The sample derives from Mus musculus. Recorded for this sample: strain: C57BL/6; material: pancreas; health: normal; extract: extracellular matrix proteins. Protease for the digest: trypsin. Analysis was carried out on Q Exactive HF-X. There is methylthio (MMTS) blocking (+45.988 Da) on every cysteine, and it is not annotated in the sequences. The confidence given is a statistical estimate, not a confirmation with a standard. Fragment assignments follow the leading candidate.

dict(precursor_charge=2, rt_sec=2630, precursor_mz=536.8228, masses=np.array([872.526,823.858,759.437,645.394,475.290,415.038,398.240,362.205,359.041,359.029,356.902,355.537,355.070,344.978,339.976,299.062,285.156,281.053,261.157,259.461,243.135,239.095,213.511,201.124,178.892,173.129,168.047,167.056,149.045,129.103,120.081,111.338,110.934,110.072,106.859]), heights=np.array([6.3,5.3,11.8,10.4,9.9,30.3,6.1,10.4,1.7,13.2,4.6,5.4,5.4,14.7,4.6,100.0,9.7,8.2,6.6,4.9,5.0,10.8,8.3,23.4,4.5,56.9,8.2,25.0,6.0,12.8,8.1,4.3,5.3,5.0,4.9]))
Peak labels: a2+ (173.129), b2+ (201.124), y1-H2O+ (129.103), y7+ (759.437), y3+ (362.205), y6+ (645.394), y4+ (475.290), internal ING (285.156), y2+ (261.157), y8+ (872.526), internal LING (398.240)
Sequence: SLINGILTNK 0.99
PTMs: none
Formula: C47H85N13O15
Precursor mass error: +2.1 ppm
Bond coverage: 6 of 9
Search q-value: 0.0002
Species: Mus musculus
Observed mass: 1071.631 Da